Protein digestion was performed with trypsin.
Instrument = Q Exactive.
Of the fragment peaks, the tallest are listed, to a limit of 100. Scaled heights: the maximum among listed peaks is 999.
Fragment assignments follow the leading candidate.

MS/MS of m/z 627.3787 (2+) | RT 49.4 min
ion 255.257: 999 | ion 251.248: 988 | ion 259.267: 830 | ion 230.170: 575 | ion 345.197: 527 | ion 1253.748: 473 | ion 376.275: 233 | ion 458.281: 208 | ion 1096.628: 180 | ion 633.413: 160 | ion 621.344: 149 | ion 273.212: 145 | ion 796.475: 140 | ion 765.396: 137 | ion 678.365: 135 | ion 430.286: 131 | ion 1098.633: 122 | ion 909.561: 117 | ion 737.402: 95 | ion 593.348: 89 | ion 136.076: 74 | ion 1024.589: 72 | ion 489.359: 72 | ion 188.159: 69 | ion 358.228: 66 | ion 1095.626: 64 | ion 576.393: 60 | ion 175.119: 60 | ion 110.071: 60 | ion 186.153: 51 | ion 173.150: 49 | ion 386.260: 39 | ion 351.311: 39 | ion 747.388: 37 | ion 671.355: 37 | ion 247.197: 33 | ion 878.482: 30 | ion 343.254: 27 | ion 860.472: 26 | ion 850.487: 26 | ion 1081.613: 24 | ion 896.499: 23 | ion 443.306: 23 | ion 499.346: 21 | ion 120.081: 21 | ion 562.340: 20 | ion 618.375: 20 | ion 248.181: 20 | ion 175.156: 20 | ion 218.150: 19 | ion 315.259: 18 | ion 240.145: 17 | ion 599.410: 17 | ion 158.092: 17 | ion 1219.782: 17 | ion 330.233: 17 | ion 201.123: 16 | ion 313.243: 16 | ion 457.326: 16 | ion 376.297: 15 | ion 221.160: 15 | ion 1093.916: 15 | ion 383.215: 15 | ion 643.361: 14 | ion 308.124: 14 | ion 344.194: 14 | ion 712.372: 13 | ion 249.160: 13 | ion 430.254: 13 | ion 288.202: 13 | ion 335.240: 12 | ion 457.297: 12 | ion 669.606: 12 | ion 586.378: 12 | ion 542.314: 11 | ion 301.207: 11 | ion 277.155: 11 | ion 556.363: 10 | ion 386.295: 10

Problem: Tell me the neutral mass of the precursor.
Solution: 1252.743 Da, i.e. (m/z − 1.00728) × 2.

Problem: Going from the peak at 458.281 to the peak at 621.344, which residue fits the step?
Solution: Observed difference: 163.063. Matching residue: tyrosine (Y). Residue mass: 163.063.

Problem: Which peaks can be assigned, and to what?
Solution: 230.170 -> cleaved tag, 345.197 -> b1, 1253.748 -> p, 376.275 -> y1, 458.281 -> b2, 633.413 -> y4, 621.344 -> b3, 796.475 -> y5, 765.396 -> b5, 678.365 -> b4, 430.286 -> a2, 909.561 -> y6, 737.402 -> a5, 593.348 -> a3, 136.076 -> imm Y, 489.359 -> y2, 576.393 -> y3, 747.388 -> b5-18, 878.482 -> b6, 860.472 -> b6-18, 850.487 -> a6, 618.375 -> p-18^2, 308.124 -> int(YGS)

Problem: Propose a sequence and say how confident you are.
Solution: [+229.1629]-DLYGSLK[+229.1629], probability 99%

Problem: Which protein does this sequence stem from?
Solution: glutathione transferase (GST, Q76KW1, Pisum sativum), residues 129 to 135 (not unique: other genes encoding it, 1).

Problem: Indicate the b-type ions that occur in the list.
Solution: b1, b2, b3, b4, b5 and b6.

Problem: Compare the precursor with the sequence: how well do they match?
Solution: The error is -0.3 ppm relative to the theoretical m/z of 627.3789.

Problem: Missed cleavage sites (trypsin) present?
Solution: No.